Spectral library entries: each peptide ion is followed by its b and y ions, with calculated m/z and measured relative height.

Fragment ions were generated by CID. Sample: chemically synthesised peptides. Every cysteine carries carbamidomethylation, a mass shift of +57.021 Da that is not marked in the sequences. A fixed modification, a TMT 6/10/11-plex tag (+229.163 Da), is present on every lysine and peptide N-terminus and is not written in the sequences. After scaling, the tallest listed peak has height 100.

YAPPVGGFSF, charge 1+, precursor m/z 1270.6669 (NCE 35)
[393.234]=8 "b1",
[464.271]=23 "b2",
[561.323]=6 "b3",
[710.351]=6 "y7",
[757.445]=12 "b5",
[807.404]=100 "y8",
[814.466]=9 "b6",
[871.488]=6 "b7",
[878.441]=16 "y9",
[1018.556]=7 "b8",
[1105.588]=15 "b9"

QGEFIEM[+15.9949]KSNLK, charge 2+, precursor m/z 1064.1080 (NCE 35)
[376.276]=50 "y1",
[544.293]=50 "b3",
[690.435]=50 "y4",
[691.361]=25 "b4",
[718.931]=100 "y8++",
[792.465]=25 "y9++",
[804.445]=50 "b5",
[885.497]=50 "y11++",
[933.488]=50 "b6",
[1047.693]=50 "y5",
[1194.728]=25 "y6",
[1323.771]=25 "y7",
[1751.940]=50 "b11"

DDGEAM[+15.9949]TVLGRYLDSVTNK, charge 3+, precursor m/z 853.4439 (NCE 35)
[345.197]=11 "b1",
[376.276]=11 "y1",
[460.224]=21 "b2",
[591.366]=11 "y3",
[646.288]=11 "b4",
[695.845]=5 "b11++",
[777.467]=100 "y5",
[797.462]=5 "y12++",
[833.919]=11 "b13++",
[891.432]=74 "b14++",
[892.494]=58 "y6",
[957.022]=5 "y15++",
[1005.578]=5 "y7",
[1050.054]=16 "y17++",
[1092.028]=5 "b18++",
[1107.567]=11 "y18++",
[1168.641]=21 "y8"

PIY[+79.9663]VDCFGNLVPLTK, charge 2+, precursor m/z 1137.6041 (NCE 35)
[376.276]=12 "y1",
[440.307]=2 "b2",
[477.323]=9 "y2",
[590.407]=3 "y3",
[683.337]=8 "b3",
[687.460]=100 "y4",
[689.392]=2 "y10++",
[746.905]=2 "y11++",
[782.405]=8 "b4",
[786.529]=15 "y5",
[796.439]=1 "y12++",
[897.432]=35 "b5",
[899.613]=8 "y6",
[917.954]=3 "y13++",
[974.496]=4 "y14++",
[1013.656]=6 "y7",
[1057.463]=29 "b6",
[1070.677]=22 "y8",
[1204.531]=7 "b7",
[1217.745]=5 "y9",
[1261.553]=7 "b8",
[1375.595]=11 "b9",
[1377.776]=22 "y10",
[1488.680]=19 "b10",
[1492.803]=8 "y11",
[1587.748]=78 "b11",
[1591.872]=4 "y12",
[1684.801]=1 "b12",
[1797.885]=4 "b13",
[1898.932]=1 "b14"

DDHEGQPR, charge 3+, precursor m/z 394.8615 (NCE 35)
[175.119]=4 "y1",
[272.172]=20 "y2",
[293.651]=1 "y5++",
[299.145]=78 "b3++",
[345.197]=43 "b1",
[362.180]=33 "y6++",
[363.666]=79 "b4++",
[400.230]=6 "y3",
[419.694]=54 "y7++",
[456.206]=15 "b6++",
[457.252]=100 "y4",
[460.224]=46 "b2",
[504.733]=2 "b7++",
[586.294]=68 "y5",
[597.283]=25 "b3"

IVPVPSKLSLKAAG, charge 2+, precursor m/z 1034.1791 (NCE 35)
[343.254]=31 "b1",
[442.323]=55 "b2",
[444.789]=1 "y7++",
[539.375]=6 "b3",
[575.371]=7 "y4",
[623.418]=1 "y8++",
[638.444]=27 "b4",
[646.939]=1 "b8++",
[688.456]=4 "y5",
[690.455]=3 "b9++",
[715.461]=42 "y10++",
[746.997]=2 "b10++",
[764.995]=3 "y11++",
[775.488]=17 "y6",
[813.521]=84 "y12++",
[822.529]=1 "b6",
[863.056]=38 "y13++",
[888.572]=8 "y7",
[925.626]=58 "b11++",
[961.144]=48 "b12++",
[996.663]=44 "b13++",
[1179.786]=5 "b7",
[1245.829]=3 "y8",
[1292.871]=5 "b8",
[1332.861]=4 "y9",
[1379.903]=3 "b9",
[1429.914]=75 "y10",
[1492.987]=4 "b10",
[1528.983]=4 "y11",
[1626.035]=100 "y12",
[1725.104]=20 "y13"

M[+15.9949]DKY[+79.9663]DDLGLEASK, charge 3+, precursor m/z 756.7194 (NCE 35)
[376.276]=21 "y1",
[377.206]=8 "b1",
[425.249]=3 "b3++",
[463.308]=28 "y2",
[492.233]=12 "b2",
[531.306]=3 "y8++",
[534.345]=52 "y3",
[546.764]=3 "b4++",
[588.819]=1 "y9++",
[604.277]=78 "b5++",
[661.791]=87 "b6++",
[663.387]=55 "y4",
[710.334]=8 "y10++",
[718.333]=54 "b7++",
[746.843]=21 "b8++",
[776.472]=14 "y5",
[803.385]=48 "b9++",
[833.493]=32 "y6",
[849.490]=4 "b3",
[867.907]=57 "b10++",
[888.963]=47 "y11++",
[903.425]=31 "b11++",
[946.577]=100 "y7",
[1061.604]=45 "y8",
[1092.520]=1 "b4",
[1176.631]=1 "y9"

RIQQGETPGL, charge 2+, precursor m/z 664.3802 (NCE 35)
[286.176]=43 "y3",
[386.271]=9 "b1",
[387.224]=16 "y4",
[406.751]=4 "b5++",
[471.272]=70 "b6++",
[499.355]=33 "b2",
[516.266]=3 "y5",
[521.796]=67 "b7++",
[570.322]=8 "b8++",
[573.288]=2 "y6",
[598.833]=100 "b9++",
[627.414]=11 "b3",
[701.346]=3 "y7",
[755.473]=7 "b4",
[812.494]=4 "b5",
[829.405]=1 "y8",
[941.537]=28 "b6",
[942.489]=18 "y9",
[1042.584]=58 "b7",
[1196.658]=1 "b9"

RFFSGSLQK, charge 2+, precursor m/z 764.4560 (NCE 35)
[376.276]=92 "y1",
[386.271]=44 "b1",
[456.250]=2 "b6++",
[504.334]=30 "y2",
[512.792]=4 "b7++",
[533.340]=18 "b2",
[571.824]=4 "y8++",
[576.822]=27 "b8++",
[617.418]=17 "y3",
[680.408]=23 "b3",
[704.450]=17 "y4",
[767.440]=2 "b4",
[824.462]=7 "b5",
[848.504]=30 "y6",
[911.494]=12 "b6",
[995.572]=41 "y7",
[1024.578]=19 "b7",
[1142.641]=100 "y8",
[1152.636]=73 "b8"

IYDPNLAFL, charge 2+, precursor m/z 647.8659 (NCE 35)
[279.170]=42 "y2",
[350.207]=8 "y3",
[832.440]=8 "b5",
[945.524]=21 "b6",
[1016.561]=100 "b7"

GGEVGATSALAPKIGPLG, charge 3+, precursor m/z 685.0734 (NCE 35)
[286.176]=8 "y3",
[287.192]=2 "b1",
[343.198]=15 "y4",
[344.213]=3 "b2",
[407.273]=2 "y6++",
[455.800]=23 "y7++",
[456.282]=21 "y5",
[473.256]=3 "b3",
[491.318]=12 "y8++",
[547.860]=6 "y9++",
[572.324]=92 "b4",
[583.379]=6 "y10++",
[626.895]=6 "y11++",
[629.346]=6 "b5",
[677.419]=3 "y12++",
[700.383]=8 "b6",
[712.937]=1 "y13++",
[741.448]=1 "y14++",
[790.982]=4 "y15++",
[799.469]=43 "b13++",
[801.430]=3 "b7",
[813.540]=10 "y6",
[856.011]=100 "b14++",
[884.014]=5 "y17++",
[884.522]=73 "b15++",
[888.462]=4 "b8",
[910.592]=81 "y7",
[933.048]=2 "b16++",
[959.500]=8 "b9",
[981.629]=12 "y8",
[1072.584]=4 "b10",
[1094.714]=3 "y9",
[1143.621]=7 "b11"

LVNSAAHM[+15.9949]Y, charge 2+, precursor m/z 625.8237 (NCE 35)
[329.117]=9 "y2",
[343.254]=2 "b1",
[348.145]=4 "y6++",
[442.323]=26 "b2",
[461.769]=67 "b7++",
[466.175]=11 "y3",
[535.287]=100 "b8++",
[537.213]=6 "y4",
[556.366]=2 "b3",
[608.250]=31 "y5",
[643.398]=2 "b4",
[714.435]=11 "b5",
[785.472]=39 "b6",
[922.531]=19 "b7"

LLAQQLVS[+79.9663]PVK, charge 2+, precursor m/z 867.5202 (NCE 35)
[343.254]=7 "b1",
[376.276]=32 "y1",
[456.338]=9 "b2",
[475.344]=3 "y2",
[527.375]=11 "b3",
[572.397]=100 "y3",
[604.336]=1 "y8++",
[639.855]=2 "y9++",
[655.434]=16 "b4",
[696.397]=2 "y10++",
[739.395]=14 "y4",
[783.493]=17 "b5",
[838.464]=14 "y5",
[896.577]=22 "b6",
[951.548]=4 "y6",
[995.645]=27 "b7",
[1259.696]=1 "b9",
[1278.702]=5 "y9",
[1358.765]=16 "b10",
[1391.786]=3 "y10"